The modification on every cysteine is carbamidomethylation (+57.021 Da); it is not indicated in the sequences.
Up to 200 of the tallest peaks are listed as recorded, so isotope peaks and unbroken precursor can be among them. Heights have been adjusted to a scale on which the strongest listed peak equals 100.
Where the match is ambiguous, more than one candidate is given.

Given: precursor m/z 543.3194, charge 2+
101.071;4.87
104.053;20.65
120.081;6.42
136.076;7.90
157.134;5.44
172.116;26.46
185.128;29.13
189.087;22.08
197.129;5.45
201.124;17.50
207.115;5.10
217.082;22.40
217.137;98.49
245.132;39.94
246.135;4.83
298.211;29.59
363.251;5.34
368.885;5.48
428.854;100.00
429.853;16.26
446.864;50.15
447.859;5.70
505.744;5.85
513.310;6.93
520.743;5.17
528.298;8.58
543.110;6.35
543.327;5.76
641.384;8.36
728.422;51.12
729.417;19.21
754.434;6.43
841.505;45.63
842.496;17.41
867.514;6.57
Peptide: MLISILTER[+10.0083]
Confidence in the match: 99%
Modified residues: a heavy SILAC label on R9
Calculated monoisotopic mass: 1084.6190 Da
Precursor error: +4.8 ppm
Bond coverage: 5 of 8
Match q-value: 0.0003
Source protein: Annexin A3 (ANXA3, P12429)
Measured neutral mass: 1084.624 Da
Residues the ladder does not order: M1-L2, L6-E8
Assignments: 217.137 [a2], 728.422 [y6], 841.505 [y7], 245.132 [b2], 185.128 [y1], 104.053 [immonium M], 201.124 [int(IS)], 528.298 [y4], 641.384 [y5], 246.135 [b2 isotope]

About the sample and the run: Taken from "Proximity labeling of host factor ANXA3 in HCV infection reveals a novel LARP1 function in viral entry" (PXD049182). Experimental condition: organism: Homo sapiens; hepatitis C virus; strain: Huh7.5; material: cell lysate streptavidin pull-down; extract: biotinylated proteins, streptavidin enrichment, in-gel trypsin digest. For digestion, trypsin was used. The instrument was Q Exactive, and the fragmentation method was HCD.